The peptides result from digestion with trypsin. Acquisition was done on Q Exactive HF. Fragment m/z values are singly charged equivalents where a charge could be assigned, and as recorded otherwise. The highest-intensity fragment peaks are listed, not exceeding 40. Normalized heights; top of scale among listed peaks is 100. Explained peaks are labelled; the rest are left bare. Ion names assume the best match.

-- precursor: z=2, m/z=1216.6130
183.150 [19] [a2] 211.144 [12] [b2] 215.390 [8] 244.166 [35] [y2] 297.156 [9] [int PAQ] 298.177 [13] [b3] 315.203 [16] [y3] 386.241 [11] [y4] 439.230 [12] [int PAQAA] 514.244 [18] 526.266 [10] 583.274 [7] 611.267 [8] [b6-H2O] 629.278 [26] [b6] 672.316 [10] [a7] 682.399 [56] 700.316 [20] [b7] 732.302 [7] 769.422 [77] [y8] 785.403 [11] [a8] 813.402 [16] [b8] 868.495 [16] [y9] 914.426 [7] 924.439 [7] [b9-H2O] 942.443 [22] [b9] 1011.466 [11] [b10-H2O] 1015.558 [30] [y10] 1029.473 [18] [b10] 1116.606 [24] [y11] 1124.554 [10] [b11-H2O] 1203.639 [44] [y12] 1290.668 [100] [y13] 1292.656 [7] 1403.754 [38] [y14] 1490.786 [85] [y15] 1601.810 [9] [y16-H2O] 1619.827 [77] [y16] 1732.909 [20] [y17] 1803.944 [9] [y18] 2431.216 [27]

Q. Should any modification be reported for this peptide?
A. Negative.

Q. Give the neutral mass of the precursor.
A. 2431.211 Da, found by subtracting 1.00728 from the m/z and multiplying the difference by 2.

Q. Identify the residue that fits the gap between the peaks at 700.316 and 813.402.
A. The match is leucine or isoleucine (L/I): gap 113.086, residue mass 113.084.

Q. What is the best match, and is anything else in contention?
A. PISTDDALESLSSTFVSPAQAAPK (almost certain)

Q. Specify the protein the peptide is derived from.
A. Calpastatin (cast, A0A8M3ALB2), residues 262 to 285.

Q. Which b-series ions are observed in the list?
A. b2, b3, b6, b7, b8, b9 and b10.